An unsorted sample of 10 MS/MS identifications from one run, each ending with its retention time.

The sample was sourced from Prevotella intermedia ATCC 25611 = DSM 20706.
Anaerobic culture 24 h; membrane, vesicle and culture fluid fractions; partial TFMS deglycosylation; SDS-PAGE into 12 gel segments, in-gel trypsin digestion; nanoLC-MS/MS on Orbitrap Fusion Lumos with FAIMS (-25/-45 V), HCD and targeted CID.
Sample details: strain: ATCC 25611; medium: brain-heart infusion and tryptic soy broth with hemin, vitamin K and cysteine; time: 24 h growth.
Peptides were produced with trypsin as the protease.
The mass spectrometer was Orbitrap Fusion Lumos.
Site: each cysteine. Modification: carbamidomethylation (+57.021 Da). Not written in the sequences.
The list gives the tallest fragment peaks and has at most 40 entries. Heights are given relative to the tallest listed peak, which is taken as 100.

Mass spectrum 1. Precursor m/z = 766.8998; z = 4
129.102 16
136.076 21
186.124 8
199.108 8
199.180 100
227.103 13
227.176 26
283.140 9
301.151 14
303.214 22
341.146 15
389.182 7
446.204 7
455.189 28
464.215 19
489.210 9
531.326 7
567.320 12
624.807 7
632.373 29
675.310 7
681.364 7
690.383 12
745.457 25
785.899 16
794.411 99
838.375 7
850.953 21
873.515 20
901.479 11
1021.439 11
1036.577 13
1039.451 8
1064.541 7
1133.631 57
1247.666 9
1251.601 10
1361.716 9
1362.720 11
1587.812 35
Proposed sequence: LIDGKYPNYNSVIPENNPYQITIDRK
Chance of being right: 99%
Labelled peaks: 129.102 (y1-H2O) | 136.076 (immonium Y) | 186.124 (int GK) | 199.108 (int PE-CO) | 199.180 (a2) | 227.103 (int PE) | 227.176 (b2) | 301.151 (int DGK) | 303.214 (y2) | 341.146 (int PEN) | 389.182 (int PYQ) | 455.189 (int PENN) | 464.215 (int DGKY) | 489.210 (int PNYN) | 531.326 (y4) | 567.320 (y9²⁺) | 632.373 (y5) | 675.310 (int PNYNSV) | 681.364 (y11²⁺) | 690.383 (b6) | 745.457 (y6) | 785.899 (y13-NH3²⁺) | 794.411 (y13²⁺) | 850.953 (y14²⁺) | 873.515 (y7) | 901.479 (b8) | 1036.577 (y8) | 1064.541 (b9) | 1133.631 (y9) | 1247.666 (y10) | 1361.716 (y11) | 1362.720 (y11 13C) | 1587.812 (y13)
Recorded at 40.3 min

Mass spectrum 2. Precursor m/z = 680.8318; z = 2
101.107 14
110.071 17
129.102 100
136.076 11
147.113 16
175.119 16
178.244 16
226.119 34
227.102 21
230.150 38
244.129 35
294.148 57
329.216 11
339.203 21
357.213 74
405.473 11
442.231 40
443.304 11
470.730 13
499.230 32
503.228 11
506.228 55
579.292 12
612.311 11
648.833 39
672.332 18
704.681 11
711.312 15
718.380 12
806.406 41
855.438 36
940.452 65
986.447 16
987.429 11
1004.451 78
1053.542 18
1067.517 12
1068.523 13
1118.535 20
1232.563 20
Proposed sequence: KDLPTYHPDM[+15.9949]K
Chance of being right: 99%
Labelled peaks: 101.107 (a1) | 110.071 (immonium H) | 129.102 (y1-H2O) | 136.076 (immonium Y) | 147.113 (y1) | 226.119 (b2-H2O) | 227.102 (b2-NH3) | 230.150 (y2-CH4SO) | 244.129 (b2) | 294.148 (y2) | 329.216 (a3) | 339.203 (b3-H2O) | 357.213 (b3) | 442.231 (y4-CH4SO) | 499.230 (int PTYH) | 506.228 (y4) | 579.292 (y5-CH4SO) | 648.833 (prec-CH4SO²⁺) | 711.312 (int PTYHPD) | 718.380 (b6) | 855.438 (b7) | 940.452 (y8-CH4SO) | 986.447 (y8-H2O) | 987.429 (y8-NH3) | 1004.451 (y8) | 1053.542 (y9-CH4SO) | 1067.517 (b9) | 1068.523 (b9 13C) | 1232.563 (y10)
Recorded at 21.2 min

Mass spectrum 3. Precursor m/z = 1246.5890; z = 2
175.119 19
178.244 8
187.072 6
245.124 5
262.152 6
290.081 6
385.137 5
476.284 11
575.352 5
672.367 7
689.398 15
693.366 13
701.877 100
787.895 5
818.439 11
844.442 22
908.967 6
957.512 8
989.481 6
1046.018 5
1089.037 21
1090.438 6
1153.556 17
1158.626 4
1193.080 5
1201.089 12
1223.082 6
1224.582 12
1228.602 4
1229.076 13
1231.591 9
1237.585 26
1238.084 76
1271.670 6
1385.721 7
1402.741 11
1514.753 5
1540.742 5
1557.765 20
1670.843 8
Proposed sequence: GEESLCEIGDNNSIRENVTISR
Chance of being right: 99%
Labelled peaks: 175.119 (y1) | 187.072 (b2) | 245.124 (y2-NH3) | 262.152 (y2) | 290.081 (int CE) | 385.137 (b4-H2O) | 476.284 (y4) | 575.352 (y5) | 672.367 (y6-NH3) | 689.398 (y6) | 693.366 (y12-NH3²⁺) | 701.877 (y12²⁺) | 787.895 (y14²⁺) | 818.439 (y7) | 844.442 (y15²⁺) | 908.967 (y16²⁺) | 957.512 (y8-NH3) | 1089.037 (y19²⁺) | 1090.438 (b10) | 1153.556 (y20²⁺) | 1237.585 (prec-H2O²⁺) | 1238.084 (prec-NH3²⁺) | 1271.670 (y11-NH3) | 1385.721 (y12-NH3) | 1402.741 (y12) | 1557.765 (y14-NH3) | 1670.843 (y15-NH3)
Recorded at 35.8 min

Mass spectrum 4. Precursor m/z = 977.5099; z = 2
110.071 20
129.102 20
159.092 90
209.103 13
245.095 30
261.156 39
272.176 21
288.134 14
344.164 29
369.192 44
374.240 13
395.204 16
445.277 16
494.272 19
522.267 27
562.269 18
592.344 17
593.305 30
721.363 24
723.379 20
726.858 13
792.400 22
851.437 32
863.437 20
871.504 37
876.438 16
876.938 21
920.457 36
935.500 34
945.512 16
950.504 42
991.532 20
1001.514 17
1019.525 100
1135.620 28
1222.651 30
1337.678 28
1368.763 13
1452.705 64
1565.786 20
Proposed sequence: EAIAHAQAAGVPM[+15.9949]VFAINK
Chance of being right: 99%
Labelled peaks: 110.071 (immonium H) | 129.102 (y1-H2O) | 261.156 (y2) | 344.164 (int VPM[+15.9949]) | 374.240 (y3) | 445.277 (y4) | 494.272 (a5) | 522.267 (b5) | 562.269 (int PM[+15.9949]VFA) | 592.344 (y5) | 593.305 (b6) | 721.363 (b7) | 792.400 (b8) | 863.437 (b9) | 871.504 (y8-CH4SO) | 920.457 (b10) | 935.500 (y8) | 945.512 (prec-CH4SO²⁺) | 991.532 (a11) | 1001.514 (b11-H2O) | 1019.525 (b11) | 1368.763 (y14-CH4SO)
Probable second peptide in the scan: VTWIDDSGKVQTNLGYR, charge 2, m/z 976.49; its peaks: 395.204 (y3) | 723.379 (y6) | 851.437 (y7) | 950.504 (y8) | 1135.620 (y10) | 1222.651 (y11) | 1337.678 (y12) | 1452.705 (y13) | 1565.786 (y14)
Recorded at 37.2 min

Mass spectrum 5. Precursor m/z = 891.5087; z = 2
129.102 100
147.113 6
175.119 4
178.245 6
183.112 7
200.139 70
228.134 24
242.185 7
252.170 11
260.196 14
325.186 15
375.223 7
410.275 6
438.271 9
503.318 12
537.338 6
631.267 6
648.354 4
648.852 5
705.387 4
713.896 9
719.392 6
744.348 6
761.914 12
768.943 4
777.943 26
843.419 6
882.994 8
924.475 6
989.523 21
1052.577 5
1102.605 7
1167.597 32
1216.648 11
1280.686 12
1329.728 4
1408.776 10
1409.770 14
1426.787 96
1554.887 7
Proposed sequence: NIKPLNIVGNTDKDIK
Chance of being right: 99%
Labelled peaks: 129.102 (y1-H2O) | 147.113 (y1) | 200.139 (a2) | 228.134 (b2) | 242.185 (y2-H2O) | 260.196 (y2) | 325.186 (int PLN) | 375.223 (y3) | 438.271 (b8-NH3²⁺) | 503.318 (y4) | 537.338 (int PLNIV) | 705.387 (y13-NH3²⁺) | 713.896 (y13²⁺) | 719.392 (y6) | 761.914 (b14²⁺) | 768.943 (y14-H2O²⁺) | 777.943 (y14²⁺) | 882.994 (prec-NH3²⁺) | 989.523 (y9) | 1102.605 (y10) | 1216.648 (y11) | 1329.728 (y12) | 1408.776 (y13-H2O) | 1409.770 (y13-NH3) | 1426.787 (y13) | 1554.887 (y14)
Recorded at 29.9 min

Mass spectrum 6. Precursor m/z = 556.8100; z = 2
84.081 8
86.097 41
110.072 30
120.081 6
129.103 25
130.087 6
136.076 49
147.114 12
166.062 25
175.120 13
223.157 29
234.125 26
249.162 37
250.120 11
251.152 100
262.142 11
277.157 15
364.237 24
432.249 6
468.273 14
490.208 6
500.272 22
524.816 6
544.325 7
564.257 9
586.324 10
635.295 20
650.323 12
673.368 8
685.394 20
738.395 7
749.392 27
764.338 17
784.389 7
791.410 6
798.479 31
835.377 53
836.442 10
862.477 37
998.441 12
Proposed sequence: LHIVAM[+15.9949]GIDK
Chance of being right: 99%
Labelled peaks: 84.081 (immonium K-NH3) | 86.097 (immonium L/I) | 110.072 (immonium H) | 129.103 (y1-H2O) | 130.087 (y1-NH3) | 147.114 (y1) | 223.157 (a2) | 251.152 (b2) | 262.142 (y2) | 364.237 (b3) | 432.249 (y4) | 468.273 (y9-CH4SO²⁺) | 500.272 (y9²⁺) | 524.816 (prec-CH4SO²⁺) | 586.324 (y6-CH4SO) | 650.323 (y6) | 685.394 (y7-CH4SO) | 738.395 (b7) | 749.392 (y7) | 798.479 (y8-CH4SO) | 862.477 (y8)
Recorded at 27.0 min

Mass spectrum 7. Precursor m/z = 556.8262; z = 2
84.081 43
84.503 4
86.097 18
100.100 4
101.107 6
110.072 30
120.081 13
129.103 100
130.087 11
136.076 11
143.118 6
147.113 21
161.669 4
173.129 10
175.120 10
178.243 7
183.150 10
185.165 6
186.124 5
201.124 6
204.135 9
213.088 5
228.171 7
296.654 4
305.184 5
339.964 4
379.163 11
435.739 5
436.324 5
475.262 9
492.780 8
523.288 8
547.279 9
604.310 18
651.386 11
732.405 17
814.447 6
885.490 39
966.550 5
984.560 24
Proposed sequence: KVAYKFATGK
Chance of being right: 99%
Labelled peaks: 84.081 (immonium K-NH3) | 101.107 (a1) | 120.081 (immonium F) | 129.103 (y1-H2O) | 130.087 (y1-NH3) | 136.076 (immonium Y) | 147.113 (y1) | 186.124 (y2-H2O) | 204.135 (y2) | 228.171 (b2) | 305.184 (y3) | 475.262 (b9-NH3²⁺) | 492.780 (y9²⁺) | 523.288 (y5) | 651.386 (y6) | 814.447 (y7) | 885.490 (y8) | 966.550 (b9) | 984.560 (y9)
Recorded at 21.5 min

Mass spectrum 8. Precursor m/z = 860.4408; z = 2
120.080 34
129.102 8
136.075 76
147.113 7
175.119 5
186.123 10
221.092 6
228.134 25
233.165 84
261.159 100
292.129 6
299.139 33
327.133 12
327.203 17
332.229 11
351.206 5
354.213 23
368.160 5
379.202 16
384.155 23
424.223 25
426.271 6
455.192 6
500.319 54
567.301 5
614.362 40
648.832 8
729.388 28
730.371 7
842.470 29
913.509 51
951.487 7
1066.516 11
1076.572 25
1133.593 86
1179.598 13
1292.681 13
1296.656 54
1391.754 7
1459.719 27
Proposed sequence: FLYYGYALDNPAGKK
Chance of being right: 99%
Labelled peaks: 120.080 (immonium F) | 129.102 (y1-H2O) | 136.075 (immonium Y) | 147.113 (y1) | 186.123 (int GK) | 221.092 (int YG) | 233.165 (a2) | 261.159 (b2) | 292.129 (int GYA) | 299.139 (int YY-CO) | 327.133 (int YY) | 332.229 (y3) | 354.213 (int PAGK) | 384.155 (int YYG) | 424.223 (b3) | 455.192 (int YGYA) | 500.319 (y5) | 567.301 (y11²⁺) | 614.362 (y6) | 648.832 (y12²⁺) | 729.388 (y7) | 842.470 (y8) | 913.509 (y9) | 1076.572 (y10) | 1133.593 (y11) | 1296.656 (y12) | 1459.719 (y13)
Probable second peptide in the scan: INVVILDFDEEKKR, charge 2, m/z 859.48; its peaks: 175.119 (y1) | 228.134 (b2) | 327.203 (b3) | 426.271 (b4) | 951.487 (y7) | 1066.516 (y8) | 1179.598 (y9) | 1292.681 (y10) | 1391.754 (y11)
Recorded at 37.4 min

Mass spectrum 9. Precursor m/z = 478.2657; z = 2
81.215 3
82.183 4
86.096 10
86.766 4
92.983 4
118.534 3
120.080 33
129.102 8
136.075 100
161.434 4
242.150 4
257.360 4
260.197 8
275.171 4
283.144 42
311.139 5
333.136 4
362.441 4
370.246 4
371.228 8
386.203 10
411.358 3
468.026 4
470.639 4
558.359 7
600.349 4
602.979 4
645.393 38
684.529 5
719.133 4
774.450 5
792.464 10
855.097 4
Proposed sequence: YFSGIQLK
Chance of being right: 99%
Labelled peaks: 86.096 (immonium L/I) | 120.080 (immonium F) | 129.102 (y1-H2O) | 136.075 (immonium Y) | 242.150 (int IQ) | 260.197 (y2) | 283.144 (a2) | 311.139 (b2) | 370.246 (y3-H2O) | 371.228 (y3-NH3) | 386.203 (int SGIQ) | 558.359 (y5) | 645.393 (y6) | 774.450 (y7-H2O) | 792.464 (y7)
Recorded at 35.0 min

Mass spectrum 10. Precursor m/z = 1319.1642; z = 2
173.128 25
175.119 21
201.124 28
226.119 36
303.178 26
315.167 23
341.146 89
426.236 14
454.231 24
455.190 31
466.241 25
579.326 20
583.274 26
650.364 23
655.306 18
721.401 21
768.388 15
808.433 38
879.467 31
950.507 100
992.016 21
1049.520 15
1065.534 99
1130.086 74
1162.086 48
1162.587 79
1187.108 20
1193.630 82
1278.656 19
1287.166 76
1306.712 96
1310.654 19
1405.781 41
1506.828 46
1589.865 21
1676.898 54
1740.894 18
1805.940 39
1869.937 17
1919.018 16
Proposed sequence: SINPQDIESM[+15.9949]TVLKDAASAALYGAR
Chance of being right: 99%
Labelled peaks: 173.128 (a2) | 175.119 (y1) | 201.124 (b2) | 226.119 (int PQ) | 303.178 (y3) | 315.167 (b3) | 341.146 (int PQD) | 454.231 (int PQDI) | 455.190 (int NPQD) | 466.241 (y4) | 579.326 (y5) | 583.274 (int PQDIE) | 650.364 (y6) | 655.306 (b6) | 721.401 (y7) | 768.388 (b7) | 808.433 (y8) | 879.467 (y9) | 950.507 (y10) | 992.016 (y19²⁺) | 1049.520 (y20²⁺) | 1065.534 (y11) | 1130.086 (y22-CH4SO²⁺) | 1162.086 (y22²⁺) | 1162.587 (y22²⁺ 13C) | 1193.630 (y12) | 1287.166 (prec-CH4SO²⁺) | 1306.712 (y13) | 1310.654 (prec-NH3²⁺) | 1405.781 (y14) | 1506.828 (y15) | 1589.865 (y16-CH4SO) | 1676.898 (y17-CH4SO) | 1740.894 (y17) | 1805.940 (y18-CH4SO) | 1869.937 (y18) | 1919.018 (y19-CH4SO)
Recorded at 47.7 min